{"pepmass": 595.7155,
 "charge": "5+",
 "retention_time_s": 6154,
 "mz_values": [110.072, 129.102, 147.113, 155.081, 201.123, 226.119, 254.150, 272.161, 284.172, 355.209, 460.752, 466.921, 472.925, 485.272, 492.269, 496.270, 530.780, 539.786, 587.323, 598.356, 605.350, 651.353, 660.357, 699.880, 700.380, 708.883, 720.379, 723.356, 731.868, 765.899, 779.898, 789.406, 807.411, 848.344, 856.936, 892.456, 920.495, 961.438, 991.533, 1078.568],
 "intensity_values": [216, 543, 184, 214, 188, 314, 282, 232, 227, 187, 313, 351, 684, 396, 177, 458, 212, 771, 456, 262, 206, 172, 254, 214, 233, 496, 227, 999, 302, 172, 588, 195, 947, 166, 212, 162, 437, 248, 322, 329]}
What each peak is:
y1 147.113
y2 284.172
y3 355.209
y4 492.269
y5 605.350
y6 720.379
y7 807.411
y8 920.495
y8++ 460.752
y9 991.533
y9++ 496.270
y10 1078.568
y10++ 539.786
y13++ 660.357
y14++ 708.883
y14+++ 472.925
b5 485.272
b6 598.356
b15++ 723.356
b16++ 779.898
b18++ 856.936
b19++ 892.456
y1-H2O 129.102
y7-H2O 789.406
y10-H2O++ 530.780
y11-H2O++ 587.323
y13-H2O++ 651.353
y14-H2O++ 699.880
internal-PG 155.081
internal-LS 201.123
internal-PGA 226.119
internal-ALS-H2O 254.150
internal-ALS 272.161
immonium H 110.072
y14-H2O++ isotope 700.380
Matches:
- KVADALAN[Ammonia-loss]AAGHLDDLPGALSALSDLHAHK [0.65]
Neutral mass: 2973.541 Da

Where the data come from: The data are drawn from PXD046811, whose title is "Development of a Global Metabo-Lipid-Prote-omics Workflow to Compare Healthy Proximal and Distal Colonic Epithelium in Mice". Sample from Mus musculus. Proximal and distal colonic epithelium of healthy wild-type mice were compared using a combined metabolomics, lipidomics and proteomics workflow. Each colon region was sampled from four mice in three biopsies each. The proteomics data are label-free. Recorded for this sample: genotype: wild type; health: healthy. Proteolytic enzyme: trypsin. The mass spectrometer used was Q Exactive HF-X, with HCD as the fragmentation method.